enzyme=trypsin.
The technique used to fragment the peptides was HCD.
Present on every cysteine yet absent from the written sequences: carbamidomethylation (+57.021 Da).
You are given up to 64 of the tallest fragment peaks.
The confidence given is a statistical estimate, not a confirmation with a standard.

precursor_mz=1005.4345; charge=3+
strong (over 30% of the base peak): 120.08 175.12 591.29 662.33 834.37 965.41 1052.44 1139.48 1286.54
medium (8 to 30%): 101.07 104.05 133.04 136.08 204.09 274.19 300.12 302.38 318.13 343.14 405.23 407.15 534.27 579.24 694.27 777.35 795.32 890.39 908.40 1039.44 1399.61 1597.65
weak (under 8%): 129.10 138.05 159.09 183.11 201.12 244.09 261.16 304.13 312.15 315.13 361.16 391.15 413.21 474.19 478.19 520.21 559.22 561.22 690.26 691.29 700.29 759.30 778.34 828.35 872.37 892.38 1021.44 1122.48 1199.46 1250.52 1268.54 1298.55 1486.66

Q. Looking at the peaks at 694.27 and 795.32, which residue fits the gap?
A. Delta = 101.05; match: threonine (T) (residue mass 101.05).

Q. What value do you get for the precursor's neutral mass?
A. First m/z − 1.00728, then × 3: 3013.282 Da.

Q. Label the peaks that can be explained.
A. 175.12 (y1 +R) | 274.19 (y2 +V) | 405.23 (y3 +M) | 534.27 (y4 +E) | 591.29 (y5 +G) | 662.33 (y6 +A) | 777.35 (y7 +D) | 834.37 (y8 +G) | 965.41 (y9 +M) | 1052.44 (y10 +S) | 1139.48 (y11 +S) | 1286.54 (y12 +F) | 1486.66 (y14 +SI) | 407.15 (b3 +YDQ) | 478.19 (b4 +A) | 579.24 (b5 +T) | 694.27 (b6 +D) | 795.32 (b7 +T) | 908.40 (b8 +I) | 1039.44 (b9 +M) | 1199.46 (b10 +C) | 1268.54 (y12-H2O) | 561.22 (b5-H2O) | 890.39 (b8-H2O) | 1021.44 (b9-H2O) | 1597.65 (b14-H2O) | 183.11 (int. VT-H2O) | 201.12 (int. VT) | 244.09 (int. DQ) | 261.16 (int. IF) | 300.12 (int. TDT-H2O) | 315.13 (int. DQA) | 318.13 (int. TDT) | 343.14 (int. CVT-H2O) | 361.16 (int. CVT) | 391.15 (int. MCV) | 101.07 (imm Q) | 104.05 (imm M) | 120.08 (imm F) | 133.04 (imm C(cam)) | 136.08 (imm Y) | 778.34 (y7 13C)

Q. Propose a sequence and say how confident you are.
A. YDQATDTIMCVTESIFSSMGDAGEMVR
Conf.: 0.99

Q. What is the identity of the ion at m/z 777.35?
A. The peak at m/z 777.35 is the ion y7, which here means the last 7 residues (DAGEMVR), charge 1+.

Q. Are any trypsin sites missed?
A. The peptide contains none.

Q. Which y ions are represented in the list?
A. y1, y2, y3, y4, y5, y6, y7, y8, y9, y10, y11, y12 and y14.

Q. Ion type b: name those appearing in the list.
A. b3, b4, b5, b6, b7, b8, b9 and b10.